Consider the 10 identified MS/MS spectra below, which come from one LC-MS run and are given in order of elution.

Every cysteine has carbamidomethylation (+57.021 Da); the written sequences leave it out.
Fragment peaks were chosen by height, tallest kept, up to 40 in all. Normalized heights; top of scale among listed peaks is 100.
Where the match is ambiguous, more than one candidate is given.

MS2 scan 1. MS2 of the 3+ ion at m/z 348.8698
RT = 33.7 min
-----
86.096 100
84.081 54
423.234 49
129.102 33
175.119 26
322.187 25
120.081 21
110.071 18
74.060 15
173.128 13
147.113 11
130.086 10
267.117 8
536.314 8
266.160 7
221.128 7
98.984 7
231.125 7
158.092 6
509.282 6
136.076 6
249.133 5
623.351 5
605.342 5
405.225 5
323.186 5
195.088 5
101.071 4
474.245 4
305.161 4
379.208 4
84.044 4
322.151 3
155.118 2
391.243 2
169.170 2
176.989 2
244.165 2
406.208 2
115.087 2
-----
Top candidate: KHGVSLTFR
Match probability: 99%
Theoretical neutral mass: 1043.5876 Da | Error: -0.0 ppm | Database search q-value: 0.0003
Interpreted peaks: {"74.06": "T immonium", "84.08": "K-NH3 immonium", "86.10": "L/I immonium", "110.07": "H immonium", "120.08": "F immonium", "158.09": "y1-NH3", "175.12": "y1", "195.09": "HG internal", "249.13": "b2-NH3", "266.16": "b2", "305.16": "y2-NH3", "322.19": "y2", "323.19": "b3", "405.23": "b4-NH3", "406.21": "y3-NH3", "423.23": "y3", "509.28": "b5", "536.31": "y4", "605.34": "b6-NH3", "623.35": "y5"}

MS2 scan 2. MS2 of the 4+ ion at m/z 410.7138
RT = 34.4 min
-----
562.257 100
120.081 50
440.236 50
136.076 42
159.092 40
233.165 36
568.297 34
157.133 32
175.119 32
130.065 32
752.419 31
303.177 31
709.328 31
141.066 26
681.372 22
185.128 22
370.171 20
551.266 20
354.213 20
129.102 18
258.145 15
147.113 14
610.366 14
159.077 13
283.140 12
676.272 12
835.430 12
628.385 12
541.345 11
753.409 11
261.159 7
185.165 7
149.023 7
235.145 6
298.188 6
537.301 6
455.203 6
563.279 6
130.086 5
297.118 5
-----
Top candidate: M[Oxidation]DREQVIALQHQR
Match probability: 99%
Theoretical neutral mass: 1638.8260 Da | Error: +0.0 ppm | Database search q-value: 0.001
Interpreted peaks: {"175.12": "y1", "303.18": "y2", "440.24": "y3", "551.27": "y4-NH3", "568.30": "y4", "676.27": "b5", "681.37": "y5", "752.42": "y6"}

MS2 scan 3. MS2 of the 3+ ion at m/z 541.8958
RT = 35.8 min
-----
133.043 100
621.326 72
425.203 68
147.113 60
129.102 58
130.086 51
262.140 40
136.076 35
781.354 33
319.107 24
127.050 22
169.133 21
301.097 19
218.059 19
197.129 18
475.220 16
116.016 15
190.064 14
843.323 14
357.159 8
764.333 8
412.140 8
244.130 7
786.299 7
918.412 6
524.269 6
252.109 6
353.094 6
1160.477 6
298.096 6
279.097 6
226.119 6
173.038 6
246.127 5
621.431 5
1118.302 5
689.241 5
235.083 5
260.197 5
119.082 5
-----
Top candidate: CGTCLNHCPVYDK
Match probability: 99%
Theoretical neutral mass: 1622.6640 Da | Error: +1.0 ppm | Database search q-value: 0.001
Interpreted peaks: {"129.10": "y1-H2O", "130.09": "y1-NH3", "133.04": "a1", "136.08": "Y immonium", "147.11": "y1", "169.13": "PV-CO internal", "190.06": "a2", "197.13": "PV internal", "218.06": "b2", "244.13": "y2-H2O", "252.11": "NH internal", "262.14": "y2", "279.10": "YD internal", "298.10": "HC internal", "301.10": "b3-H2O", "319.11": "b3", "357.16": "CPV internal", "412.14": "NHC internal", "425.20": "y3", "475.22": "PVYD internal", "524.27": "y4", "621.33": "y5", "689.24": "b6-NH3", "764.33": "y6-NH3", "781.35": "y6", "843.32": "b7", "918.41": "y7"}

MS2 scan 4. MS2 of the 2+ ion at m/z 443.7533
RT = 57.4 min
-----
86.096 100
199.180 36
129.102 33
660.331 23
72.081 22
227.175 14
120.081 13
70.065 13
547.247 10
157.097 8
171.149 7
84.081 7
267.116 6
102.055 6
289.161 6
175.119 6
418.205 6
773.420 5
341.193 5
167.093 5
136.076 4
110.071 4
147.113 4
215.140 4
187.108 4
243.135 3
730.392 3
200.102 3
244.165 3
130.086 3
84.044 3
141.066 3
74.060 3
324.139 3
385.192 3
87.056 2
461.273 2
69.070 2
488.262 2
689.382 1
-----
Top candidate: ILLEENR
Match probability: 99%
Theoretical neutral mass: 885.4920 Da | Error: +0.1 ppm | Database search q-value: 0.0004
Interpreted peaks: {"84.04": "E-H2O immonium", "86.10": "L/I immonium", "87.06": "N immonium", "102.06": "E immonium", "175.12": "y1", "199.18": "a2", "215.14": "LE-CO internal", "227.18": "b2", "243.14": "LE internal", "289.16": "y2", "418.21": "y3", "547.25": "y4", "660.33": "y5", "773.42": "y6"}

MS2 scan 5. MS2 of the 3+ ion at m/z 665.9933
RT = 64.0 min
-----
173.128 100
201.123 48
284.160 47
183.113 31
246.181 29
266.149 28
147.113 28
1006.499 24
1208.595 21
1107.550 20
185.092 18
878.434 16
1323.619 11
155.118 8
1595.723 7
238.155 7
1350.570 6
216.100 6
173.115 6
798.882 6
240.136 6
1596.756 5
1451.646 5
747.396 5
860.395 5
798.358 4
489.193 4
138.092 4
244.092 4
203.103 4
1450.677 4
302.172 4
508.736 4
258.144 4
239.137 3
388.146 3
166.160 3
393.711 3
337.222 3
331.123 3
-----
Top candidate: VTTVGSQDTTGAMTRDEVK
Match probability: 99%
Theoretical neutral mass: 1994.9579 Da | Error: +0.1 ppm | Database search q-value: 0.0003 | Species: Helicobacter pylori
Interpreted peaks: {"147.11": "y1", "173.13": "a2", "183.11": "b2-H2O", "185.09": "TT-H2O internal", "201.12": "b2", "203.10": "TT internal", "216.10": "SQ internal", "240.14": "TVG-H2O internal", "244.09": "QD internal", "246.18": "y2", "258.14": "TVG internal", "284.16": "b3-H2O", "302.17": "b3", "331.12": "SQD internal", "388.15": "GSQD internal", "747.40": "y6", "798.36": "y15^2", "878.43": "y7", "1006.50": "y9", "1107.55": "y10", "1208.60": "y11", "1323.62": "y12", "1595.72": "y15"}

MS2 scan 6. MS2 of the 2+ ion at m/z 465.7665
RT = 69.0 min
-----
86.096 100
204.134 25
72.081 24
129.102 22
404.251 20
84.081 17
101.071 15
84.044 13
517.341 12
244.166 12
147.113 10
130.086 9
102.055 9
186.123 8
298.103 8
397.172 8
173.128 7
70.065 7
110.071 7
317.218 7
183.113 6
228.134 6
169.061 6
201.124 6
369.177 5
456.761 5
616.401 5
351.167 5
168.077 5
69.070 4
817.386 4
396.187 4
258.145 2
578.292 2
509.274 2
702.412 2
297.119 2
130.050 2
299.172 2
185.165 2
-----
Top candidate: QGEVISIGK
Match probability: 99%
Theoretical neutral mass: 929.5182 Da | Error: +0.3 ppm | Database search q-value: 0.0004 | Species: Helicobacter pylori
Interpreted peaks: {"72.08": "V immonium", "84.04": "E-H2O immonium", "84.08": "K-NH3 immonium", "86.10": "L/I immonium", "101.07": "a1", "102.06": "E immonium", "129.10": "y1-H2O", "130.09": "y1-NH3", "147.11": "y1", "168.08": "b2-H2O", "169.06": "b2-NH3", "173.13": "IS-CO internal", "183.11": "IS-H2O internal", "186.12": "y2-H2O", "201.12": "IS internal", "204.13": "y2", "258.15": "SIG internal", "297.12": "b3-H2O", "298.10": "b3-NH3", "317.22": "y3", "396.19": "b4-H2O", "397.17": "b4-NH3", "404.25": "y4", "456.76": "prec-H2O^2", "509.27": "b5-H2O", "517.34": "y5", "616.40": "y6"}

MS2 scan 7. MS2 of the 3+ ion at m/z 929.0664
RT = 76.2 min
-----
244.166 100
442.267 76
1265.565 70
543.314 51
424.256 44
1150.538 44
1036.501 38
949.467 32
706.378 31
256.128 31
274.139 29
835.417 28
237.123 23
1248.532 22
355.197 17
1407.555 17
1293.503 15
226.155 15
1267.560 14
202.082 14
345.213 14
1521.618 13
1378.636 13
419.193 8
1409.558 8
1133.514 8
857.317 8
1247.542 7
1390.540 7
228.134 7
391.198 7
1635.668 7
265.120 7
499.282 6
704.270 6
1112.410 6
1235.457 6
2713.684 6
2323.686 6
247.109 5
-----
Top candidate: TATYSNSHDNSDNLDNSNEYTPTPK
Match probability: 99%
Theoretical neutral mass: 2784.1747 Da | Error: +1.0 ppm | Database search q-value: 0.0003 | Species: Helicobacter pylori
Interpreted peaks: {"202.08": "SN internal", "226.16": "y2-H2O", "228.13": "NL internal", "237.12": "TY-CO internal", "244.17": "y2", "247.11": "TY-H2O internal", "256.13": "b3-H2O", "265.12": "TY internal", "274.14": "b3", "345.21": "y3", "419.19": "b4-H2O", "424.26": "y4-H2O", "442.27": "y4", "543.31": "y5", "704.27": "b13^2", "706.38": "y6", "835.42": "y7", "949.47": "y8", "1036.50": "y9", "1133.51": "y10-NH3", "1150.54": "y10", "1247.54": "y11-H2O", "1248.53": "y11-NH3", "1265.57": "y11", "1293.50": "b12", "1378.64": "y12", "1390.54": "b13-NH3", "1407.56": "b13", "1635.67": "b15"}

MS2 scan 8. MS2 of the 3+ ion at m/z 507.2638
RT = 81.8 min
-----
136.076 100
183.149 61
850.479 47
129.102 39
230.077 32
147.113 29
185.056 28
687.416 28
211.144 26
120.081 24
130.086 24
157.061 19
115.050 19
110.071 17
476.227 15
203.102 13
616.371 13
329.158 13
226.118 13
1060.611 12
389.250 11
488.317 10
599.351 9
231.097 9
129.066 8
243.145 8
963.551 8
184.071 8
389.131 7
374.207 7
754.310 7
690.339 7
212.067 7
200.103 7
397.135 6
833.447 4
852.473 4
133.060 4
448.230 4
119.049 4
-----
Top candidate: NSEEPIYAQVNKK
Match probability: 99%
Theoretical neutral mass: 1518.7678 Da | Error: +1.1 ppm | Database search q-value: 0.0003 | Species: Helicobacter pylori
Interpreted peaks: {"129.10": "y1-H2O", "130.09": "y1-NH3", "136.08": "Y immonium", "147.11": "y1", "183.15": "PI-CO internal", "184.07": "b2-H2O", "185.06": "b2-NH3", "200.10": "AQ internal", "211.14": "PI internal", "243.15": "NK internal", "374.21": "PIY internal", "389.25": "y3", "488.32": "y4", "599.35": "y5-NH3", "616.37": "y5", "687.42": "y6", "833.45": "y7-NH3", "850.48": "y7", "963.55": "y8", "1060.61": "y9"}

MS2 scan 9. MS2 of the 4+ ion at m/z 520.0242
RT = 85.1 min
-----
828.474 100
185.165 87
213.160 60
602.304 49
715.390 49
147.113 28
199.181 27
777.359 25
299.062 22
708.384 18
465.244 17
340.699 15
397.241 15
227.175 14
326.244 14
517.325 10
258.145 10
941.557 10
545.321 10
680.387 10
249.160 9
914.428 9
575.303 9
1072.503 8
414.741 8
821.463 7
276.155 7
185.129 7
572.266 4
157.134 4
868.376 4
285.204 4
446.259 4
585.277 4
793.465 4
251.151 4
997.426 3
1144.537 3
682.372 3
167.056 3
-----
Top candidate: RKPYYIIASAHSDEGLEK
Match probability: 99%
Theoretical neutral mass: 2076.0640 Da | Error: +1.8 ppm | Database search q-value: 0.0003
Interpreted peaks: {"147.11": "y1", "258.15": "y2-H2O", "276.16": "y2", "285.20": "b2", "446.26": "y4", "517.33": "a4", "545.32": "b4", "572.27": "y11^2", "575.30": "y5", "680.39": "a5", "708.38": "b5", "777.36": "y7", "821.46": "b6", "914.43": "y8", "1072.50": "y10"}

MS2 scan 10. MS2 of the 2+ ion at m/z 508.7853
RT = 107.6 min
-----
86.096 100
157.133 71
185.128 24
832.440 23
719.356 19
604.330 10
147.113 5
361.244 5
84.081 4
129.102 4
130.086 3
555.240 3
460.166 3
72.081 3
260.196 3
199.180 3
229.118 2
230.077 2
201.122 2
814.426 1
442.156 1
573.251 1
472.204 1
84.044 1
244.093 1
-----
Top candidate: ALLDNETLK
Match probability: 99%
Theoretical neutral mass: 1015.5550 Da | Error: +1.1 ppm | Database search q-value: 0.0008 | Species: Helicobacter pylori
Interpreted peaks: {"84.04": "E-H2O immonium", "84.08": "K-NH3 immonium", "86.10": "L/I immonium", "129.10": "y1-H2O", "130.09": "y1-NH3", "147.11": "y1", "157.13": "a2", "185.13": "b2", "201.12": "LD-CO internal", "229.12": "LD internal", "230.08": "DN internal", "244.09": "NE internal", "260.20": "y2", "361.24": "y3", "460.17": "DNET internal", "472.20": "LDNE internal", "604.33": "y5", "719.36": "y6", "814.43": "y7-H2O", "832.44": "y7"}

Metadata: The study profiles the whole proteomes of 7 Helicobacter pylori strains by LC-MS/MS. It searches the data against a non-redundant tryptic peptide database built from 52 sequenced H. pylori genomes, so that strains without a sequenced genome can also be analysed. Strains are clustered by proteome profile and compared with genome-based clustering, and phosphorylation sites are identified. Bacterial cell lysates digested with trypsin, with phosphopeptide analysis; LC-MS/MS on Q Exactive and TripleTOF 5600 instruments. Experimental condition: organism: Helicobacter pylori. Proteolytic enzyme: trypsin.